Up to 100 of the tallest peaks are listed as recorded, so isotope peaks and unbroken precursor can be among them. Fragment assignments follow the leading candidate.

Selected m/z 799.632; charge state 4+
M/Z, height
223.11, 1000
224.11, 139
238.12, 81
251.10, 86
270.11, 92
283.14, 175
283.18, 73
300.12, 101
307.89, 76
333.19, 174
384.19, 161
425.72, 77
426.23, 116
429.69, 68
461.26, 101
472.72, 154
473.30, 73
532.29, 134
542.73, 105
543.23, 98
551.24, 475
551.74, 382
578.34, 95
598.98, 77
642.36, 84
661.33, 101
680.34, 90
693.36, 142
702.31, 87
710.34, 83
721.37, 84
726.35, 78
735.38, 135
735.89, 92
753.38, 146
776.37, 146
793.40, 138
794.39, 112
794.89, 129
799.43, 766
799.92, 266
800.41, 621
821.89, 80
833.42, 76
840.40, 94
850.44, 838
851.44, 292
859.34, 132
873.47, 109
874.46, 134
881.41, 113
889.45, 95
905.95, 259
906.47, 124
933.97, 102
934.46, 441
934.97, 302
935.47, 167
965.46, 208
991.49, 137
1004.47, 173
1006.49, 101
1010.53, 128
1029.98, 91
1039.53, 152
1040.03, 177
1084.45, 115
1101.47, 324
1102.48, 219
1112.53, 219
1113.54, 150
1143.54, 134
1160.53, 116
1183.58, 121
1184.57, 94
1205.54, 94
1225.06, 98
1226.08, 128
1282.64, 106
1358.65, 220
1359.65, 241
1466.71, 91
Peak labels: 223.11 = a2; 224.11 = a2 iso1; 251.10 = b2; 283.14 = PAN internal; 333.19 = y2; 461.26 = y3; 532.29 = y4; 661.33 = y5; 776.37 = y6; 889.45 = y7; 1004.47 = y8; 1143.54 = y10-NH3; 1225.06 = y21^2; 1358.65 = y12; 1359.65 = y12 iso1
Top candidate: SYPANTIVVLHAC[Carbamidomethyl]C[Carbamidomethyl]HNPTGVDLDEAQWK [probable, 90%]
Formula: C139H211N39O44S2
Theoretical neutral mass: 3194.4914 Da
Share of listed intensity explained: 21%
Bond coverage: 10 of 27
From protein: Aminotransferase (tyrB, Q1LPM2)
Protein positions: 170-197
Organism: Cupriavidus metallidurans

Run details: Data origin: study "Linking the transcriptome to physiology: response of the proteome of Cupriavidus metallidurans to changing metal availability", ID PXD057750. Species: Cupriavidus metallidurans CH34. Sample details: medium: Tris-buffered mineral salt medium with sodium gluconate. Peptides were generated by digestion with trypsin. The peptide ions were fragmented by HCD; the mass spectrometer was Orbitrap Exploris 480.